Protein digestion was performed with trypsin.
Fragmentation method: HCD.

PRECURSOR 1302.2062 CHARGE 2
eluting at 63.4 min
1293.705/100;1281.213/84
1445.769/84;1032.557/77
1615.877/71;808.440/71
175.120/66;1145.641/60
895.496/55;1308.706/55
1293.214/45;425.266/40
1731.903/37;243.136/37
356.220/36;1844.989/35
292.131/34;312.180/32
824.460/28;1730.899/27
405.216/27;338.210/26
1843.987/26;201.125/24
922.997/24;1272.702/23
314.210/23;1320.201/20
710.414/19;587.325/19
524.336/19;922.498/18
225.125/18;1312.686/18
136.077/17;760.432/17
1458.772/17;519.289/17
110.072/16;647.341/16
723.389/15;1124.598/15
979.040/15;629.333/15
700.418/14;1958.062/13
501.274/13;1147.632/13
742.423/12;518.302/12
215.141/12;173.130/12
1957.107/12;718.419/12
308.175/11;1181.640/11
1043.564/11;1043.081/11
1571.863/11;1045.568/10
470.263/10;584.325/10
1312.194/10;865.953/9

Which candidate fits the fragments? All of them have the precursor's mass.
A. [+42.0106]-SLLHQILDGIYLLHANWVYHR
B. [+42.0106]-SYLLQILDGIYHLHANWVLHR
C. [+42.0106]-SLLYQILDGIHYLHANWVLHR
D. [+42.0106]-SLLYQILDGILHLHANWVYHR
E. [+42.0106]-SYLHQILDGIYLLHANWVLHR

[+42.0106]-SLLYQILDGIHYLHANWVLHR, listed as C.

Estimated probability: 0.99
Annotation: H immonium (110.072) | Y immonium (136.077) | y1 (175.120) | a2 (215.141) | b2-H2O (225.125) | b2 (243.136) | internal YQ (292.131) | internal GIH (308.175) | y2 (312.180) | b3-H2O (338.210) | b3 (356.220) | internal LYQ (405.216) | y3 (425.266) | internal QILD (470.263) | b4-H2O (501.274) | internal LLYQ (518.302) | b4 (519.289) | y4 (524.336) | b5-H2O (629.333) | b5 (647.341) | y5 (710.414) | y11++ (723.389) | b6-H2O (742.423) | b6 (760.432) | y13++ (808.440) | y6 (824.460) | y14++ (865.953) | y7 (895.496) | y15++ (922.498) | y15++ iso1 (922.997) | y16++ (979.040) | y8 (1032.557) | b9 (1045.568) | y18++ (1124.598) | y9 (1145.641) | precursor-H2O++ (1293.214) | precursor-NH3++ (1293.705) | y10 (1308.706) | y11 (1445.769) | b12 (1458.772) | b13 (1571.863) | y13 (1615.877) | y14 (1730.899) | y14 iso1 (1731.903) | y15 (1843.987) | y15 iso1 (1844.989)